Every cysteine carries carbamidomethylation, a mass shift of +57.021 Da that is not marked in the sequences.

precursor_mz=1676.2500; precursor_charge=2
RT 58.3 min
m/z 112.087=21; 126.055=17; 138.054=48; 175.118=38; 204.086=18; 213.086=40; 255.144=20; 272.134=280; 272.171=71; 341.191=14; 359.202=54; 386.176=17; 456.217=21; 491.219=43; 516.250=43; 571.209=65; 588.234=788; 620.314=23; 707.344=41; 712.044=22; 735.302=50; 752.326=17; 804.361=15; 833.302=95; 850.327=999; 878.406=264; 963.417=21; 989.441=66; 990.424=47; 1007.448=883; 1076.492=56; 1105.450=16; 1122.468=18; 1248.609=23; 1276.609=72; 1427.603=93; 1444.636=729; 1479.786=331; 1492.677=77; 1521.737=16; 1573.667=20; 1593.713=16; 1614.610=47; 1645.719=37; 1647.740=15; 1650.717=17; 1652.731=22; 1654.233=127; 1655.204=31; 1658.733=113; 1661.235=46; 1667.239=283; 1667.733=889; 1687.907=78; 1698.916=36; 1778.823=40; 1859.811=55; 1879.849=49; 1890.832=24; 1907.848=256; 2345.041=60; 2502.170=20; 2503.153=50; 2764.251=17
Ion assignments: 850.327 (b7), 1667.733 (p-NH3(2+)), 1007.448 (y9), 588.234 (b5), 1444.636 (y13), 1667.239 (p-H2O(2+)), 272.134 (b2), 878.406 (y8), 1907.848 (b17), 833.302 (b7-NH3), 1427.603 (y13-NH3), 1492.677 (b13), 1276.609 (b11), 272.171 (y2), 989.441 (y9-H2O), 571.209 (b5-NH3), 2345.041 (b21), 1076.492 (b9), 1859.811 (y17), 359.202 (y3), 735.302 (b6), 2503.153 (y23 isotope), 1879.849 (a17), 990.424 (y9-NH3), 707.344 (y6), 1778.823 (b16), 175.118 (y1), 1890.832 (b17-NH3), 1248.609 (a11), 620.314 (y5), 112.087 (imm. R-NH3), 456.217 (y4-NH3), 963.417 (b8), 2502.170 (y23), 1573.667 (y14), 255.144 (y2-NH3), 1122.468 (y10), 2764.251 (y25), 386.176 (b3), 1105.450 (y10-NH3), 1647.740 (b15-NH3), 804.361 (y7-NH3), 341.191 (y3-H2O)
Candidate: RDNSDFDLLTVSETANEPPQDEGNSFNSPR
Conf.: near certain
PTMs: none | Monoisotopic mass: 3350.4923 Da | Intensity explained: 85% | Bonds covered: 19 of 29

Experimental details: Biological source: Homo sapiens. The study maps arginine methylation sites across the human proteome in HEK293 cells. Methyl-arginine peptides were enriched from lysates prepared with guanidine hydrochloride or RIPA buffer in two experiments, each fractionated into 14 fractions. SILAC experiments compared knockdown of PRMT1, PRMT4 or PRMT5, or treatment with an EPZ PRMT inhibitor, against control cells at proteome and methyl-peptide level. Sample details: strain: HEK293; material: cells; extract: total proteome; method: SILAC labelling; fraction: 10. The peptides come from proteins digested with trypsin. Peptides were fragmented with HCD.